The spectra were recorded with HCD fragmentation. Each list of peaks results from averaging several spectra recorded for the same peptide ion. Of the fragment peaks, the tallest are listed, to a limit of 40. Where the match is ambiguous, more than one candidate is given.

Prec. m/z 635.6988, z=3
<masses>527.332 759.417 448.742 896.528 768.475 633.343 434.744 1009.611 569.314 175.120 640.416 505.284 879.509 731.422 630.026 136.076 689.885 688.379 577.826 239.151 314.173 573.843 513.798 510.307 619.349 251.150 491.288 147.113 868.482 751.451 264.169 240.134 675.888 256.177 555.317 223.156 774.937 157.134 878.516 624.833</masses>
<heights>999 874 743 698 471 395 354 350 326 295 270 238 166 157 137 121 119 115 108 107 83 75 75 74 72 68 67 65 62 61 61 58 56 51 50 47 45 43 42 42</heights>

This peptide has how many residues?
17 amino acid residues.

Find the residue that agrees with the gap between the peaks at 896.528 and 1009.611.
Gap 113.083: leucine or isoleucine (L/I), residue mass 113.084.

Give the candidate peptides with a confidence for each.
VRTPSFAHLQQIPAAIR
Assignment confidence: 99%

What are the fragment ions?
y1 (175.120), internal-HL-CO (223.156), b2-NH3 (239.151), internal-PAA (240.134), internal-HL (251.150), b2 (256.177), y5(2+) (264.169), b8(2+) (448.742), b9(2+) (505.284), y5-NH3 (510.307), y5 (527.332), b10(2+) (569.314), y10(2+) (573.843), b11-NH3(2+) (624.833), parent-NH3(3+) (630.026), b11(2+) (633.343), y6 (640.416), b6 (688.379), b12(2+) (689.885), a7 (731.422), y7-NH3 (751.451), b7 (759.417), y7 (768.475), y14(2+) (774.937), y8-NH3 (879.509), y8 (896.528), y9 (1009.611)

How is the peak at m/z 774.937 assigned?
The signal at m/z 774.937 is annotated y14(2+): the last 14 residues (PSFAHLQQIPAAIR), charge 2+.

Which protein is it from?
NADH-quinone oxidoreductase subunit C/D (nuoC, P33599), residues 557 to 573.

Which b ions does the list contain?
b2, b6, b7, b8, b9, b10, b11 and b12.

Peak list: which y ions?
y1, y5, y6, y7, y8, y9, y10 and y14.